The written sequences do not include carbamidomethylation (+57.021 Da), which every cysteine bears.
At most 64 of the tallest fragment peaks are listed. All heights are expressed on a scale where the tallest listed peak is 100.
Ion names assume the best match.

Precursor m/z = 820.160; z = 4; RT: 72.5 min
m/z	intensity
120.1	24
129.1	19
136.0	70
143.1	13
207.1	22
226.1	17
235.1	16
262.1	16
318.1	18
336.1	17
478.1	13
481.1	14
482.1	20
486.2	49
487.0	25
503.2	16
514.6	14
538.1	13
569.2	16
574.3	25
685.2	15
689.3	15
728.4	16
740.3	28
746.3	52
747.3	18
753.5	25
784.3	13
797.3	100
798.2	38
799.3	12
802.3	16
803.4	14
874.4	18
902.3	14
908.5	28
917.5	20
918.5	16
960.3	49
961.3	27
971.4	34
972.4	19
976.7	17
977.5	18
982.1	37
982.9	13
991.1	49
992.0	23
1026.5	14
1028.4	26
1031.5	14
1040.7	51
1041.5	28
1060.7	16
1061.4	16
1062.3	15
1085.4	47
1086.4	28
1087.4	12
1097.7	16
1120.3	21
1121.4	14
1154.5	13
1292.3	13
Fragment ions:
immonium Y: 136.0
y8: 746.3
b18^2: 1040.7
y10^2: 486.2
b17^2: 991.1
y12: 1085.4
y10: 971.4
y12 13C: 1086.4
b16-H2O^2: 908.5
y11: 1028.4
b12^2: 753.5
y6: 574.3
b16^2: 917.5
y10 13C: 972.4
y9: 874.4
y8 13C: 747.3
b22^3 or b13^2: 802.3
y5: 503.2
y7 or b11^2: 689.3
b18-H2O^2: 1031.5
b25^3: 902.3
b21^2: 1154.5
Top hit: KYLDEDTVYHLQPSGSFVIGGPQGDAGLTGR
How sure: 90%
Modifications: none; Backbone bonds with an ion: 11 of 30; Protein: methionine adenosyltransferase (A0A913XAI4); Residues whose order the peaks leave open: K1-Q12, P13-S16, G24-D25, G27-R31

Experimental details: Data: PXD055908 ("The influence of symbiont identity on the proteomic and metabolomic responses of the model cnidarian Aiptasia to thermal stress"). The sample analysed here came from Exaiptasia diaphana. Digestion of the proteins employed trypsin. For these measurements the instrument was Orbitrap Fusion Lumos and fragmentation was done by HCD. Fragment m/z values are accurate only to about 0.5.